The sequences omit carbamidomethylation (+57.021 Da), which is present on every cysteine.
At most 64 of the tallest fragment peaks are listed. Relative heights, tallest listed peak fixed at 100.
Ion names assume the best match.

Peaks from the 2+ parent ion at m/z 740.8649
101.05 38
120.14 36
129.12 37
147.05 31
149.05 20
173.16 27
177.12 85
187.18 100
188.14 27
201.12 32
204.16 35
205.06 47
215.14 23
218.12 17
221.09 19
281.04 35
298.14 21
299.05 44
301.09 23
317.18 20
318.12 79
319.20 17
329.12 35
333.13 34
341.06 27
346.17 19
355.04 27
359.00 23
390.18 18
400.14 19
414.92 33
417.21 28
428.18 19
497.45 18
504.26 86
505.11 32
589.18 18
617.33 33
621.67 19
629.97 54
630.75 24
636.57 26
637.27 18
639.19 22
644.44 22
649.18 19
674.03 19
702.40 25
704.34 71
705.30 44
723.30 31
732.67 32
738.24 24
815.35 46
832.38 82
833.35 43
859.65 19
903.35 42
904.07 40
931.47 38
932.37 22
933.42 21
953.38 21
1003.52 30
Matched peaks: 147.05 y1; 204.16 y2; 318.12 y3; 417.21 y4; 504.26 y5; 617.33 y6; 704.34 y7; 832.38 y8; 931.47 y9; 205.06 b2; 333.13 b3; 390.18 b4; 649.18 b6; 129.12 y1-H2O; 301.09 y3-NH3; 400.14 y4-NH3; 177.12 a2; 120.14 F immonium; 505.11 y5 isotope; 833.35 y8 isotope; 932.37 y9 isotope
Sequences that fit: {"GFQGCVQSLSVNGK": "very high, 99%"}
Calculated monoisotopic mass: 1479.7140 Da
Precursor mass error: +0.8 ppm
Share of listed intensity explained: 42%
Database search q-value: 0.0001
Source protein: Pikachurin (Egflam, Q4VBE4)
Neutral mass: 1479.715 Da

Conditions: The sample analysed here came from Mus musculus. The study asks how the piRNA-guided protein MIWI2 directs de novo DNA methylation of young transposable elements in male foetal germ cells. Anti-HA affinity purifications from foetal testes of mice carrying HA-tagged SPOCD1 were compared with the same purification from wild-type testes to find SPOCD1-associated proteins, with lysates treated with benzonase. Conditions of this sample: material: foetal testis; time: embryonic day 16.5; genotype: Spocd1 HA-tagged (Spocd1HA/+); treatment: benzonase; extract: anti-HA immunoprecipitation. The digesting enzyme was trypsin. Instrument used: Orbitrap Fusion Lumos. Fragmentation used: HCD. Fragments were measured at unit resolution, so match them within 0.5 m/z.